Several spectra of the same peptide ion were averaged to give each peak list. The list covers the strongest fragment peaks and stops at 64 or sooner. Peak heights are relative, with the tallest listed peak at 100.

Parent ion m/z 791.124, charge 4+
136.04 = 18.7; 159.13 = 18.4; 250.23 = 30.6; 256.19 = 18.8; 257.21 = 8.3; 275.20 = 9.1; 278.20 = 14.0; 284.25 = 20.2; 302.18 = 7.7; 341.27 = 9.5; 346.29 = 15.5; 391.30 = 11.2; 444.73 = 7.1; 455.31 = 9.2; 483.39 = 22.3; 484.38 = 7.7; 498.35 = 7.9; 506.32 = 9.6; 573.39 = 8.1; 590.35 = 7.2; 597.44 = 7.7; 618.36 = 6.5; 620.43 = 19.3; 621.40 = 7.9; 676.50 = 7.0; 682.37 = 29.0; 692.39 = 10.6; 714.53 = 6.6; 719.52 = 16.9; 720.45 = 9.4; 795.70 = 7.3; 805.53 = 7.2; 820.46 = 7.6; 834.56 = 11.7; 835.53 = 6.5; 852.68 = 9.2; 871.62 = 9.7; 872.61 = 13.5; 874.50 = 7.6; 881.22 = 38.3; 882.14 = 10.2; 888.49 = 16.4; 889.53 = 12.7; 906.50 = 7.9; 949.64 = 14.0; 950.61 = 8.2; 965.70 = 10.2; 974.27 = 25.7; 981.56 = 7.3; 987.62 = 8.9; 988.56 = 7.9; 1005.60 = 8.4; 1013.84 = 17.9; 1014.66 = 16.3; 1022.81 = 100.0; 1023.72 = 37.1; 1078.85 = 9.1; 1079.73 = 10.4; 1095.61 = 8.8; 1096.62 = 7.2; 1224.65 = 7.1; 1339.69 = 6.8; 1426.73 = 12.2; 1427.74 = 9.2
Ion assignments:
mz,ion
275.20,y2 +QK
346.29,y3 +A
483.39,y4 +H
620.43,y5 +H
719.52,y6 +V
834.56,y7 +D
981.56,y8 +F
1095.61,y9 +N
1224.65,y10 +E
1339.69,y11 +D
1426.73,y12 +S
795.70,y13++ +Y
852.68,y14++ +N
881.22,y15++ +G
974.27,y16++ +W
1022.81,y17++ +P
682.37,y17+++
278.20,b2 +NY
391.30,b3 +L
506.32,b4 +D
692.39,b5 +W
805.53,b6 +L
906.50,b7 +T
1005.60,b8 +V
888.49,b7-H2O
987.62,b8-H2O
250.23,a2
136.04,immonium Y
159.13,immonium W
484.38,y4 13C
621.40,y5 13C
720.45,y6 13C
835.53,y7 13C
1096.62,y9 13C
1427.74,y12 13C
Candidate: NYLDWLTVLPWGNYSDENFDVHHAQK [99%]
PTMs: none
Formula: C146H201N37O43
Calculated monoisotopic mass: 3160.4679 Da
Matched intensity: 63%
Cleavages seen: 23 of 25
Residues the ladder does not order: N1-Y2, Q25-K26

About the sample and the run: Sample source (organism): Zea mays. Fragmentation type: HCD. Fragment masses are of low resolution, good to about 0.5 m/z.